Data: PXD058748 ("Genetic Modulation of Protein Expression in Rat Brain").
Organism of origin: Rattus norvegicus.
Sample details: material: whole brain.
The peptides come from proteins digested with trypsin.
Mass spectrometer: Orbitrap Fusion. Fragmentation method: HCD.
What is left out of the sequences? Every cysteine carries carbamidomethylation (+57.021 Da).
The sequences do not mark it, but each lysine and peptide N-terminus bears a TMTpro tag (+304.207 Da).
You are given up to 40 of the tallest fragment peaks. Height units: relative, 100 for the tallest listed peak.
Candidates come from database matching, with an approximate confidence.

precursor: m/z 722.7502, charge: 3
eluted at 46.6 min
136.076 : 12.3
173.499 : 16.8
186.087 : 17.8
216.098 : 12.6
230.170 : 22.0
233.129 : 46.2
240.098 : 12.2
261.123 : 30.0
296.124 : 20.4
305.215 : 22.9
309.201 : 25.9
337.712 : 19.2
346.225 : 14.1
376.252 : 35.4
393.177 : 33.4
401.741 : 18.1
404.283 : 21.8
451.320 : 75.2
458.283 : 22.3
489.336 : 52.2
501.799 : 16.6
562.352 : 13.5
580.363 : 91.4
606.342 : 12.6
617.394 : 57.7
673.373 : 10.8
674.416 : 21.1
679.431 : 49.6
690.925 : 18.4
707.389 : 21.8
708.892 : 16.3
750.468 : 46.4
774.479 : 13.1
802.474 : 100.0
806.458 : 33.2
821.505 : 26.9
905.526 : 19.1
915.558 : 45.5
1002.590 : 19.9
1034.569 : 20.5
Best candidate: ALQGQISSQQAAVEK - 0.99
Modifications: only the fixed ones; Explained intensity: 59%
What each peak is: 186.087 -> internal-QG, 216.098 -> internal-SQ, 305.215 -> cleaved tag, 376.252 -> b1, 451.320 -> y1, 489.336 -> b2, 562.352 -> y2-H2O, 580.363 -> y2, 617.394 -> b3, 674.416 -> b4, 679.431 -> y3, 750.468 -> y4, 774.479 -> a5, 802.474 -> b5, 821.505 -> y5, 915.558 -> b6, 1002.590 -> b7